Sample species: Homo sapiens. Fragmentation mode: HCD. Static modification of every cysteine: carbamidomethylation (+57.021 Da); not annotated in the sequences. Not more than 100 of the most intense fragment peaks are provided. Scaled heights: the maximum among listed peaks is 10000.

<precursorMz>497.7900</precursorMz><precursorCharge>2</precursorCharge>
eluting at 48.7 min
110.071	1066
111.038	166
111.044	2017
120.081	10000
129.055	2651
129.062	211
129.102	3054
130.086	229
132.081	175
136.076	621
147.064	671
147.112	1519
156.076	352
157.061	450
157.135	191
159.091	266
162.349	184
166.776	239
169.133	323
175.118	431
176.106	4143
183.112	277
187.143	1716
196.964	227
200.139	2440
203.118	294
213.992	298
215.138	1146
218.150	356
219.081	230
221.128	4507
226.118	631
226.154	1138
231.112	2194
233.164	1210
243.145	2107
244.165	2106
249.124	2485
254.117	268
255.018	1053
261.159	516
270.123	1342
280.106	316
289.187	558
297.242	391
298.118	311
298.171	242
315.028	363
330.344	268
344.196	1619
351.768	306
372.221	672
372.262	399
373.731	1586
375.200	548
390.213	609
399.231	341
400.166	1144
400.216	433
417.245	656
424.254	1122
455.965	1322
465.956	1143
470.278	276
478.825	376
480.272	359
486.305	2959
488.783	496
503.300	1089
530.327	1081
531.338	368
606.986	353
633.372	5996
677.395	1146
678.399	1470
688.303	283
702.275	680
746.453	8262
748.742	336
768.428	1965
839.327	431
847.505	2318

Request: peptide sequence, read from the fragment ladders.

Precursor (2+) at m/z 497.7900: neutral mass 993.565 Da.

y ions read from the C-terminal end; the starting point is water plus a proton (19.018):
y1 147.112: +128.094 = K
y2 244.165: +97.053 = P
y3 372.262: +128.097 = K
y4 486.305: +114.043 = N
y5 633.372: +147.067 = F
y6 746.453: +113.081 = L/I
y7 847.505: +101.052 = T
Beyond the last y ion, up to the whole peptide (MH+): 147.07 = F

The spectrum matches FTLFNKPK, whose calculated mass is 993.565 Da. The masses do not tell L from I, so that choice is not read from the ladders.

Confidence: 0.99
Matched peaks: 120.081 is immonium F; 746.453 is y6+; 633.372 is y5+; 221.128 is a2+; 129.102 is y1-H2O+; 486.305 is y4+; 249.124 is b2+; 847.505 is y7+; 231.112 is b2-H2O+; 243.145 is int. NK; 244.165 is y2+; 187.143 is int. TL-CO; 344.196 is b3-H2O+; 373.731 is y6++; 147.112 is y1+; 233.164 is int. LF-CO; 215.138 is int. TL; 226.154 is y2-H2O+; 424.254 is y7++; 503.300 is int. LFNK; 390.213 is int. FNK; 375.200 is int. LFN; 261.159 is int. LF; 488.783 is parent-H2O++; 372.262 is y3+; 130.086 is y1-NH3+